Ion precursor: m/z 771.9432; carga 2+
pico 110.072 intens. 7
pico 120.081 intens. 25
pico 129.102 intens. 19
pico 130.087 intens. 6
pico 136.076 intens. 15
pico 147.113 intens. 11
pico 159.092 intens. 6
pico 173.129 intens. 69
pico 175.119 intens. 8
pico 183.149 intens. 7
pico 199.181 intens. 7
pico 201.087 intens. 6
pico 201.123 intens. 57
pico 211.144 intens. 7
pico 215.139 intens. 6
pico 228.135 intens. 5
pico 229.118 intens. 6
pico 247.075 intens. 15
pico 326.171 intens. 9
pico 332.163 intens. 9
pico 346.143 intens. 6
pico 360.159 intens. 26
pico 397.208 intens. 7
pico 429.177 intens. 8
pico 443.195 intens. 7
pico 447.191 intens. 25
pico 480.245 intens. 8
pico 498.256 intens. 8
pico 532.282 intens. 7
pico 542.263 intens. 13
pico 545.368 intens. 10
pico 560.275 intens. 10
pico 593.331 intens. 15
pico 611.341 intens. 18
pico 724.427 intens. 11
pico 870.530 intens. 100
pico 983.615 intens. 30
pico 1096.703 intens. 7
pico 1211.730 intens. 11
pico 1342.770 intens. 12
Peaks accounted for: y1 +K = 147.113, y5 = 545.368, y8 +PID = 870.530, y9 +I = 983.615, y10 +I = 1096.703, y11 +D = 1211.730, y12 +M = 1342.770, b2 +TV = 201.123, b3 +M = 332.163, b4 +D = 447.191, b5 +I = 560.275, y1-H2O = 129.102, y1-NH3 = 130.087, b4-H2O = 429.177, b5-H2O = 542.263, a2 = 173.129, a5 = 532.282, int IP-CO = 183.149, int IP = 211.144, int TL = 215.139, int DI = 229.118, int MD = 247.075, int PID = 326.171, int VMD = 346.143, int MDI = 360.159, int PIDA = 397.208, int PIDAT = 498.256, int PIDATL = 611.341
Call: TVMDIIPIDATLIK
Estimated probability: 99%
Theoretical neutral mass: 1541.8739 Da
Explained intensity: 81%
Bond coverage: 7 of 13
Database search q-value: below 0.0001
Measured neutral mass: 1541.872 Da
Order not shown by the fragments: T1-V2, P7-D9, A10-I13

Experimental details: The analysed material came from Maribacter sp. MAR_2009_72. Sample conditions: strain: MAR_2009_72 (DSM 29384); material: cells; medium: HaHa_100V with 0.3 g/L casamino acids; treatment: galactose; dose: 2 g/L; time: harvest at OD600 0.25. The proteins were cleaved with trypsin. MS/MS on Q Exactive HF, fragmentation by HCD.